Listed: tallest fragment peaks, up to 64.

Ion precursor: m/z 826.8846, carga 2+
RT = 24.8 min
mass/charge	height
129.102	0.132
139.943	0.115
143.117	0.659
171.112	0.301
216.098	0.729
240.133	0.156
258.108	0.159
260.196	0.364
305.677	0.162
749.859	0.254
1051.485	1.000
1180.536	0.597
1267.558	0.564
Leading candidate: GLSQSEGTSDSQTDLK, 90%
Modified residues: none
Molecular formula: C65H109N19O31
Monoisotopic mass: 1651.7537 Da
Error: +0.6 ppm
Intensity explained: 87%
Bonds covered: 5 of 15
Protein: Uncharacterized protein (PANT1444_LOCUS3745, A0A7S0E5R1)
Species: Phaeocystis antarctica
Measured neutral mass: 1651.755 Da
Residues whose order the peaks leave open: G1-L2, S3-Q4, G7-D14, L15-K16
Interpreted peaks: y2 at 260.196, y10 at 1051.485, y11 at 1180.536, y12 at 1267.558, b2 at 171.112, y1-H2O at 129.102, b3-H2O at 240.133, a2 at 143.117, int SQ at 216.098

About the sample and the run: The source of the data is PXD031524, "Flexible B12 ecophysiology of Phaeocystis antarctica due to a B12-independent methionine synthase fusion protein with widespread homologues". The sample analysed here came from Phaeocystis antarctica. Peptides were generated by digestion with trypsin. Acquisition was done on Q Exactive.